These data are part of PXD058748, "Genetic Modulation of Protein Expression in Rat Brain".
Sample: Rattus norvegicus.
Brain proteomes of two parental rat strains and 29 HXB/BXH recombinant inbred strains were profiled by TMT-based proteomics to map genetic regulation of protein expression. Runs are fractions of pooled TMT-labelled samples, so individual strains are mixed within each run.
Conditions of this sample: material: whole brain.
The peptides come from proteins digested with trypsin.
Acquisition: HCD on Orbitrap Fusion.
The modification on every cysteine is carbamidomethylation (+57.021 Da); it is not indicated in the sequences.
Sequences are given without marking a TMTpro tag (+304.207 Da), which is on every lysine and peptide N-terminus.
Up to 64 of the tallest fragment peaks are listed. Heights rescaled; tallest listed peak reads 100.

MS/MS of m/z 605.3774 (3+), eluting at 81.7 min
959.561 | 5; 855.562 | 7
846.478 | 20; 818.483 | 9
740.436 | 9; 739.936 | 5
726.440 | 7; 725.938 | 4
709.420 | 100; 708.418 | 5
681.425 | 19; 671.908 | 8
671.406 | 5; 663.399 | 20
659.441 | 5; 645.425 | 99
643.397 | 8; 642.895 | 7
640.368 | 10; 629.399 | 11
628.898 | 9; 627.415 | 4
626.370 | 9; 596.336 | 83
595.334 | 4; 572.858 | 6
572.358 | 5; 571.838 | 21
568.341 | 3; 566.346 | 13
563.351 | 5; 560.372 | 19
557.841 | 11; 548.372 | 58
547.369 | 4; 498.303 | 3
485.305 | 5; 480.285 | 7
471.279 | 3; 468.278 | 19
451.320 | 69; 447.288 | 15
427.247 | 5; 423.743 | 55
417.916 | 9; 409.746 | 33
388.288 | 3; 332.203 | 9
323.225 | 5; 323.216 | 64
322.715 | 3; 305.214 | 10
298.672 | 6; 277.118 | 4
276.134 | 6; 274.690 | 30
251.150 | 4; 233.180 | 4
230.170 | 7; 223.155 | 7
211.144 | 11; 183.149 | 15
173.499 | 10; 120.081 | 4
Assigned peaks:
mz,ion
451.320,y1 +K
548.372,y2 +P
274.690,y2(2+)
645.425,y3 +P
323.216,y3(2+)
855.562,y5 +PL
468.278,b1 +Y
596.336,b2 +Q
709.420,b3 +I
846.478,b4 +H
423.743,b4(2+)
959.561,b5 +I
480.285,b5(2+)
627.415,y3-H2O
471.279,b5-H2O(2+)
568.341,a2
681.425,a3
818.483,a4
183.149,IP-CO internal
211.144,IP internal
223.155,IH-CO internal
251.150,IH internal
305.214,intact tag
Peptide candidates:
#1 YQIHIPLPPK | 0.99
PTMs: only the fixed ones | Molecular formula: C75[13C]14H142N16[15N]4O19 | Error: -0.4 ppm | Matched intensity: 67% | Bonds covered: 8 of 9 | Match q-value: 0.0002 | Precursor neutral mass: 1813.110 Da | Order not fixed by the main ion series: P6-L7